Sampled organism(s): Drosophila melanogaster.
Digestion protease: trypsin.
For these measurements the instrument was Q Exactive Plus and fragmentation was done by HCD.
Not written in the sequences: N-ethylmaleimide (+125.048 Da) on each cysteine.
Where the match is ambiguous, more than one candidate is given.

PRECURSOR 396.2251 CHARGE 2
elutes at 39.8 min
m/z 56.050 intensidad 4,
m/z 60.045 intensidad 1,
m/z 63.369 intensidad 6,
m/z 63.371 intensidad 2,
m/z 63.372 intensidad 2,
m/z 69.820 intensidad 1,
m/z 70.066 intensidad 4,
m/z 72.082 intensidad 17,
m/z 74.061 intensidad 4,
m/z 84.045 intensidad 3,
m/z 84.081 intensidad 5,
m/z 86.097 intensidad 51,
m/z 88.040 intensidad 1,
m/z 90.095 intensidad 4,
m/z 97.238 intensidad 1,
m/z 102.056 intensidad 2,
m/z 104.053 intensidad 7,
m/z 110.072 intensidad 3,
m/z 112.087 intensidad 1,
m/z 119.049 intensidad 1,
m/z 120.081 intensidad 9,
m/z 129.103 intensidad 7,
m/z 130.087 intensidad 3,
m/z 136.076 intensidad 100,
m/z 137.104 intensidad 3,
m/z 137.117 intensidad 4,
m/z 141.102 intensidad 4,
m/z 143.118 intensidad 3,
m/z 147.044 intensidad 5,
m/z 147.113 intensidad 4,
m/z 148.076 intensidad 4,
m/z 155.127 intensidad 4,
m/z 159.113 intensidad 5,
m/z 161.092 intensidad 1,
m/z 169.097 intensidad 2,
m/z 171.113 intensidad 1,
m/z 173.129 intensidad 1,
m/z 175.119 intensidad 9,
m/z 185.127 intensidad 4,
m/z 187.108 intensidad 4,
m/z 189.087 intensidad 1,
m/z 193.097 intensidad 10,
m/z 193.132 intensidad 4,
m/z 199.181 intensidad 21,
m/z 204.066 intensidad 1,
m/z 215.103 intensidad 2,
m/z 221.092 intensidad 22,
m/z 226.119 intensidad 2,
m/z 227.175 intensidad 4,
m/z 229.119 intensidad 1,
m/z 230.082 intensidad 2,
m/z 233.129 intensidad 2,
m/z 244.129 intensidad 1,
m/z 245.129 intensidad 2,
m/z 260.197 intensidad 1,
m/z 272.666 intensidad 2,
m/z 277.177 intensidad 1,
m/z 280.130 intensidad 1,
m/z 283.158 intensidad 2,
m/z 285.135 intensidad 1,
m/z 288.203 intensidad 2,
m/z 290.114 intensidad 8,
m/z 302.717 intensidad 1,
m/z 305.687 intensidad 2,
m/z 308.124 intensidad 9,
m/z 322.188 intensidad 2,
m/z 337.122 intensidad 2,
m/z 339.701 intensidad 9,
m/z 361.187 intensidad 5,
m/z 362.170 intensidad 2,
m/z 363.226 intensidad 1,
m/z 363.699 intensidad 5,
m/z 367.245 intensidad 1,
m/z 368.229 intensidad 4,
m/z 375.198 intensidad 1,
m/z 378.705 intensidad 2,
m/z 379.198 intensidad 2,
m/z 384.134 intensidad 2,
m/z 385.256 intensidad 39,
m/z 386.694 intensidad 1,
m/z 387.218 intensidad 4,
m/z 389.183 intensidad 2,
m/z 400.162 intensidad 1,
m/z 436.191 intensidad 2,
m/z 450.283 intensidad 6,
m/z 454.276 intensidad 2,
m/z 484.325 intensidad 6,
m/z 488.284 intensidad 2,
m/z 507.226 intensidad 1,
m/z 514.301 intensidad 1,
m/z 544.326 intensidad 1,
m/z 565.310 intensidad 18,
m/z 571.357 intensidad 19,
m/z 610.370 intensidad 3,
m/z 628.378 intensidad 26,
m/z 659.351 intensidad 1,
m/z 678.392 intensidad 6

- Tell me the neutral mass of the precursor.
  It is 790.436 Da, since (m/z − 1.00728) × 2 gives that value.

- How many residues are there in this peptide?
  7 residues in total.

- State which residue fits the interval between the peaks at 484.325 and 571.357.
  The separation is 87.032, consistent with serine (S) at residue mass 87.032.

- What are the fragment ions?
  175.12,y1
288.20,y2
385.26,y3
484.33,y4
571.36,y5
628.38,y6
221.09,b2
308.12,b3
367.25,y3-H2O
368.23,y3-NH3
277.18,y5-H2O^2+
610.37,y6-H2O
305.69,y6-H2O^2+
290.11,b3-H2O
389.18,b4-H2O
193.10,a2
280.13,a3
387.22,parent-H2O^2+
159.11,internal SV-CO
169.10,internal SV-H2O
187.11,internal SV
226.12,internal GSV-H2O
244.13,internal GSV
60.05,Imm-S
70.07,Imm-P
72.08,Imm-V
86.10,Imm-L/I
112.09,Imm-R-NH3
136.08,Imm-Y

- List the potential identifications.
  {"YGSVPLR": 0.99}